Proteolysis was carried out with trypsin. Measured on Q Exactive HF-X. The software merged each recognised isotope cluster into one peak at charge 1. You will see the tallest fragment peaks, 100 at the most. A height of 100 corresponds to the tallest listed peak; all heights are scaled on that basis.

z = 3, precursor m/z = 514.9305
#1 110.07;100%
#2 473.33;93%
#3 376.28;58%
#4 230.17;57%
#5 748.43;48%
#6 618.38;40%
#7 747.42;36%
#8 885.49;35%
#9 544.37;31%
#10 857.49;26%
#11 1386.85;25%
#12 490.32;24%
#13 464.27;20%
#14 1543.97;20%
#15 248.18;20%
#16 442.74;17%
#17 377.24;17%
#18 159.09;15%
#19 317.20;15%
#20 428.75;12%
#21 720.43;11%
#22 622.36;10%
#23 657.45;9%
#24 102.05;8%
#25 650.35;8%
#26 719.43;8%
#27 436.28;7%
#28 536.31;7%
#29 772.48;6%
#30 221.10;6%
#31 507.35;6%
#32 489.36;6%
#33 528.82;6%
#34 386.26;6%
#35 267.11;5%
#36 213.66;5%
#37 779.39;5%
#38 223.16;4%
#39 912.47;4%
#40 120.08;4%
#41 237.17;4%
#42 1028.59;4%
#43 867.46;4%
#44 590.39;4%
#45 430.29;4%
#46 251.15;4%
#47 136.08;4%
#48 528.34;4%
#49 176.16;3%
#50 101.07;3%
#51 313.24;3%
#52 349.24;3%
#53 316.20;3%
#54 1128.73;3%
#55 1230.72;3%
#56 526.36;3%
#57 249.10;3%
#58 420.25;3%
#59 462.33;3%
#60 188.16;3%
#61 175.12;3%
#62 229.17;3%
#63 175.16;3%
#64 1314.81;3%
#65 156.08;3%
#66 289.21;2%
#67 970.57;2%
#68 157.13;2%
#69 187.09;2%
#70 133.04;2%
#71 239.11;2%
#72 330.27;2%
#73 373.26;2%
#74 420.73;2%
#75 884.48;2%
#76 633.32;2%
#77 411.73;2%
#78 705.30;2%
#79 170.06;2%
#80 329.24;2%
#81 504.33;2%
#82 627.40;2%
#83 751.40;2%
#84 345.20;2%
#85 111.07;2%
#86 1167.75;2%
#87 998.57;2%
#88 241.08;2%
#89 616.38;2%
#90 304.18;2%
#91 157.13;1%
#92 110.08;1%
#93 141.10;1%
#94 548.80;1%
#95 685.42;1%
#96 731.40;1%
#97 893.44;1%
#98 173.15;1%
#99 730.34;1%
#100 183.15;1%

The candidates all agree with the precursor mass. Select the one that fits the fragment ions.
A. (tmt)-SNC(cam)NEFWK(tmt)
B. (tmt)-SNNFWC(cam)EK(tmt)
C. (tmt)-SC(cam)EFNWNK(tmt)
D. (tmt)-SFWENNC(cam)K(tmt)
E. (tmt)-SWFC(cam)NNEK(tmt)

The answer is D, (tmt)-SFWENNC(cam)K(tmt). Tally of matched b and y ions: 2 for A, 2 for B, 3 for C, 7 for D and 4 for E.

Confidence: 99%
Peak annotations:
y1	376.28
tag ion	230.17
b2	464.27
Imm-W	159.09
b1	317.20
a3	622.36
Imm-E	102.05
b3	650.35
a2	436.28
y2	536.31
b4	779.39
Imm-F	120.08
a1	289.21
Imm-C(cam)	133.04
y3-NH3	633.32
a4	751.40
b5	893.44